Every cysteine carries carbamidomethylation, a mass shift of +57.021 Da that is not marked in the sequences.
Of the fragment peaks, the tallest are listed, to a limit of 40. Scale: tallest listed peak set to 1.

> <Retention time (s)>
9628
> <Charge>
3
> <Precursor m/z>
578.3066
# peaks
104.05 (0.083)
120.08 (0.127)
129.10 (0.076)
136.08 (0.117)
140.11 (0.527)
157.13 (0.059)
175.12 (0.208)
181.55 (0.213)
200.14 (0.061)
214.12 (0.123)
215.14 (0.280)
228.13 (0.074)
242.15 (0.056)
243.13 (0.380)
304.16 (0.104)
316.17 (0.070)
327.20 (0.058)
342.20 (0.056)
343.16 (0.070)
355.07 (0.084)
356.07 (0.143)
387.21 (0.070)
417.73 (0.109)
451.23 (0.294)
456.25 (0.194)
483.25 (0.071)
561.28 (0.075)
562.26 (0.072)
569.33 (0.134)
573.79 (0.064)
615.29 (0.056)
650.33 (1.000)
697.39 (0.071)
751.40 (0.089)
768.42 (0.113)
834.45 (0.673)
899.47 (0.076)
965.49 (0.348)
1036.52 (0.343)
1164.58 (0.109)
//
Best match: LEVNLQAMK[+56.0262]AQFER, probability 90%
Mods: propionylation on K9
Formula: C76H125N21O23S
Intensity explained: 82%
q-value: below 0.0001
From protein: Myosin-9 (MYH9, P35579)
Protein positions: 1558-1571
Species: Homo sapiens
Measured neutral mass: 1731.898 Da
Fragment assignments: Imm-M 104.05, Imm-F 120.08, y1 175.12, int NL-CO 200.14, int VN 214.12, a2 215.14, int NL 228.13, int LQ 242.15, b2 243.13, y2 304.16, int MK[+56.0262] 316.17, int VNL 327.20, b3 342.20, int EVN 343.16, int AMK[+56.0262] 387.21, y6 2+ 417.73, y3 451.23, b4 456.25, y7 2+ 483.25, y4-H2O 561.28, y4-NH3 562.26, b5 569.33, y9-H2O 2+ 573.79, y5 650.33, b6 697.39, b7-NH3 751.40, b7 768.42, y6 834.45, b8 899.47, y7 965.49, y8 1036.52, y9 1164.58

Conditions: The study covers Escherichia coli and Homo sapiens. Experimental condition: strain: A549; material: cells; treatment: no fixation; dose: 1 mM labeling reagent; time: 30 min labeling; medium: Ham's F-12K with 10% FBS. The protease here was trypsin. Mass spectrometer Orbitrap Eclipse, fragmentation HCD.